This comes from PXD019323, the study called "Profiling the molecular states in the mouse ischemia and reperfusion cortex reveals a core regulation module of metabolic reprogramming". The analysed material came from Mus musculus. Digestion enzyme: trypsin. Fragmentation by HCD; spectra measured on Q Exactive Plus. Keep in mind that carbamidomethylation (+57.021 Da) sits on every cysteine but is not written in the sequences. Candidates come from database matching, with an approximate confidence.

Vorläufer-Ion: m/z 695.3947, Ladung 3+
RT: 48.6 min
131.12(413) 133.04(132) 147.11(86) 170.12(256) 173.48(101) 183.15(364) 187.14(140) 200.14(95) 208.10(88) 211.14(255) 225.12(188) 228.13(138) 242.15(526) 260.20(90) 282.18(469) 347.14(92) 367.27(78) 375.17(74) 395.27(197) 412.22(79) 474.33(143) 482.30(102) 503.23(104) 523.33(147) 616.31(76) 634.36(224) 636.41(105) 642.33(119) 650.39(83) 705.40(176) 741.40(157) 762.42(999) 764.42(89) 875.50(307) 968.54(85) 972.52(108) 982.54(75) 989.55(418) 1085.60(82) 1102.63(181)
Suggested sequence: LQPIALSCVLNIGACK[hydroxyisobutyryl]LK (prob. 90%)
Modified residues: hydroxyisobutyrylation on K16
Molecular formula: C92H162N24O26S2
Precursor error: +4.3 ppm
Source protein: Peptidyl-prolyl cis-trans isomerase D (Ppid, Q9CR16)
Organism: Mus musculus
Neutral mass: 2083.162 Da
Residues the ladder does not order: L1-Q2, P3-A5, S7-V9
Fragment ions:
mz,ion
147.11,y(1)
260.20,y(2)
474.33,y(3)
634.36,y(4)
705.40,y(5)
762.42,y(6)
875.50,y(7)
989.55,y(8)
1102.63,y(9)
242.15,b(2)
523.33,b(5)
636.41,b(6)
982.54,b(9)
972.52,y(8)-NH3
1085.60,y(9)-NH3
225.12,b(2)-NH3
183.15,PI-CO internal
200.14,LN-CO internal
211.14,PI internal
228.13,LN internal
282.18,PIA internal
347.14,SCV internal
375.17,CK[hydroxyisobutyryl] internal
395.27,PIAL internal
482.30,PIALS internal
503.23,GACK[hydroxyisobutyryl] internal
642.33,PIALSC internal
133.04,immonium C(cam)